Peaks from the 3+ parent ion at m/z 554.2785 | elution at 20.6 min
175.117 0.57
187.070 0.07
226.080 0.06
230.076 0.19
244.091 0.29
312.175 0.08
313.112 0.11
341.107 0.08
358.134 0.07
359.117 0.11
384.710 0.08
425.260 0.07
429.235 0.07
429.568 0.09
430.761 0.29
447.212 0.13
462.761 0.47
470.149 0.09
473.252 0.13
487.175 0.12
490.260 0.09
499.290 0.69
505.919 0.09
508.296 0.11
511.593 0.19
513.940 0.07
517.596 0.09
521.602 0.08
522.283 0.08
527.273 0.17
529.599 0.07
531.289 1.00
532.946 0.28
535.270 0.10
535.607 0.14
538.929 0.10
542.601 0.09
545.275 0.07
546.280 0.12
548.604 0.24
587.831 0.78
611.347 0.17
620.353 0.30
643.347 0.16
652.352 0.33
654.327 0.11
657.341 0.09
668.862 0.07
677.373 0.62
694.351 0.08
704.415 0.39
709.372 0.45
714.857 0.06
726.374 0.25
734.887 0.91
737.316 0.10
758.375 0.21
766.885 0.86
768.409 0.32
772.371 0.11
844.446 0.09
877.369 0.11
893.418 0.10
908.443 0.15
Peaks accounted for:
175.12  y1
312.18  y2
425.26  y3
768.41  y6
384.71  y6^2+
462.76  y7^2+
531.29  y8^2+
587.83  y9^2+
652.35  y10^2+
709.37  y11^2+
473.25  y11^3+
766.89  y12^2+
511.59  y12^3+
535.27  y13^3+
244.09  b3
358.13  b4
487.18  b5
737.32  b7
893.42  b8
447.21  b8^2+
545.28  b10^2+
508.30  y4-CH4SO
704.42  y6-CH4SO
430.76  y7-CH4SO^2+
499.29  y8-CH4SO^2+
620.35  y10-CH4SO^2+
643.35  y10-H2O^2+
677.37  y11-CH4SO^2+
734.89  y12-CH4SO^2+
758.38  y12-NH3^2+
226.08  b3-H2O
341.11  b4-NH3
470.15  b5-NH3
532.95  parent-CH4SO^3+
548.60  parent-NH3^3+
187.07  int. AD
230.08  int. DN
359.12  int. DNE
535.61  y13^3+ 13C
Matches:
- GADNELHRPVM(+15.99)IHR (prob. 99%)
Modified residues: oxidation on M11
Calculated monoisotopic mass: 1659.8264 Da
Matched intensity: 81%
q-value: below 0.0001
Stretches of unproven order: P9-V10

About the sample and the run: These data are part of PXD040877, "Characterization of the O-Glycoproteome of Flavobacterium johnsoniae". Organism(s): Flavobacterium johnsoniae UW101. Sample conditions: strain: UW101; material: soluble fraction; extract: SDS-PAGE gel bands, trypsin digest. enzyme=trypsin. Acquisition was done on Orbitrap Fusion Lumos.